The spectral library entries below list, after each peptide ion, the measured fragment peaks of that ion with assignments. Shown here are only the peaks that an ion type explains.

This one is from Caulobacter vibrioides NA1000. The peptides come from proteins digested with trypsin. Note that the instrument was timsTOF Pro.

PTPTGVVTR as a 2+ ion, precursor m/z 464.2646
256.128: 10 = int. PTG
358.208: 14 = y3-NH3
375.234: 45 = y3
474.302: 58 = y4
531.322: 320 = y5
614.364: 35 = y6-H2O
632.374: 403 = y6
711.407: 73 = y7-H2O
729.424: 999 = y7
812.459: 16 = y8-H2O
830.471: 120 = y8
Est. probability: 99%

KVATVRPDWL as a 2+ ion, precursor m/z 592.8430
299.211: 21 = b3
382.246: 20 = b4-H2O
399.166: 28 = int. PDW
400.253: 17 = b4
527.294: 37 = b9++
528.794: 16 = y9++
530.260: 115 = y4
583.836: 62 = precursor-H2O++
584.328: 76 = precursor-NH3++
584.833: 91 = precursor-NH3++ isotope
655.423: 16 = b6
669.331: 42 = y5-NH3
686.361: 17 = y5
850.482: 25 = b8-NH3
867.503: 78 = b8
886.485: 124 = y7
939.493: 18 = y8-H2O
957.509: 496 = y8
1056.583: 237 = y9
1184.675: 999 = precursor
Est. probability: 99%